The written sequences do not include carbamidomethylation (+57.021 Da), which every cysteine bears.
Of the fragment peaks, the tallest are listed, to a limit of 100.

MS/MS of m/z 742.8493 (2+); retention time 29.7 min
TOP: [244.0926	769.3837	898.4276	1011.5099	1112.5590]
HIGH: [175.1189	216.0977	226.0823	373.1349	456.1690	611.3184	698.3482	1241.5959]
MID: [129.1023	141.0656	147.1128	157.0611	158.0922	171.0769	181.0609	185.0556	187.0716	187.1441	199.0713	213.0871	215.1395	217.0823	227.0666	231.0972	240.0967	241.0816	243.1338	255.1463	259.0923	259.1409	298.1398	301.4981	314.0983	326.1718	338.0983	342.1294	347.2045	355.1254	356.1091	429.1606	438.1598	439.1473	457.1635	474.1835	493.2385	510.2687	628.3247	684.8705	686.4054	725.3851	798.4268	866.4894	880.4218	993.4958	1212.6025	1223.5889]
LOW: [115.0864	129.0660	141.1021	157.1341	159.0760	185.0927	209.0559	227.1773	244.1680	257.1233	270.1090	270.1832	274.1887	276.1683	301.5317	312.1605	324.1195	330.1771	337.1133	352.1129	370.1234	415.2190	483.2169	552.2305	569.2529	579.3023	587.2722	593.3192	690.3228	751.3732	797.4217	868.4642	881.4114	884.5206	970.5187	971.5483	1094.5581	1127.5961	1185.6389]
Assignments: y1 = 175.12, y2 = 276.17, y3 = 347.20, y4 = 510.27, y5 = 611.32, y6 = 698.35, y7 = 769.38, y8 = 898.43, y9 = 1011.51, y10 = 1112.56, y11 = 1241.60, b2 = 244.09, b3 = 373.13, b4 = 474.18, b5 = 587.27, y1-NH3 = 158.09, y2-NH3 = 259.14, y3-NH3 = 330.18, y4-NH3 = 493.24, y7-H2O = 751.37, y8-H2O = 880.42, y9-H2O = 993.50, y10-H2O = 1094.56, y11-H2O = 1223.59, b2-H2O = 226.08, b2-NH3 = 227.07, b3-H2O = 355.13, b3-NH3 = 356.11, b4-H2O = 456.17, b5-H2O = 569.25, a2 = 216.10, AS-H2O internal = 141.07, AS internal = 159.08, TL-CO internal = 187.14, ET-H2O internal = 213.09, TL internal = 215.14, ET internal = 231.10, EE-H2O internal = 241.08, LE internal = 243.13, EE internal = 259.09, TLEA internal = 415.22
Peptide candidates:
1) NEETLEASTYATR (prob. 99%)
Modifications: none | Elemental formula: C61H97N17O26 | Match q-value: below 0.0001 | From protein: Uracil phosphoribosyltransferase (upp, A0ABY6IB11) | Neutral mass: 1483.684 Da

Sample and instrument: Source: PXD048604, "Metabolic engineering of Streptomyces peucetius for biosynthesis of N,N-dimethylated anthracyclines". Material from Streptomyces peucetius subsp. caesius was analysed. Biomass lysed in SDS buffer, chloroform-methanol precipitation, RapiGest, DTT/iodoacetamide, trypsin digestion, StageTip C18 desalting; nanoLC (HSS T3 C18) on Q Exactive HF, positive DDA, MaxQuant LFQ. Digestion enzyme: trypsin. Precursors were fragmented using HCD; instrument: Q Exactive HF.